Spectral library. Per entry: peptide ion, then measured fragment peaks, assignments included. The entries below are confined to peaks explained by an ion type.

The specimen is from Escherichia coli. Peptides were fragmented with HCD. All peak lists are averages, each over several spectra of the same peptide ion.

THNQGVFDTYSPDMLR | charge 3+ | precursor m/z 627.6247
136.077 83 immonium Y
175.120 22 y1
217.083 11 internal DT
239.115 23 b2
263.104 21 internal FD
316.168 38 y5^2
346.142 12 internal FDT-H2O
353.158 7 b3
359.684 9 y6^2
364.151 8 internal FDT
419.246 34 y3
481.216 11 b4
500.730 10 b9^2
534.274 20 y4
538.240 22 b5
609.315 11 a6
619.297 10 b6-H2O
620.284 12 b6-NH3
631.327 100 y5
637.309 58 b6
718.360 99 y6
784.378 15 b7
881.423 43 y7
899.405 17 b8
1000.454 15 b9
1097.500 12 y9
Certainty: almost certain, 99%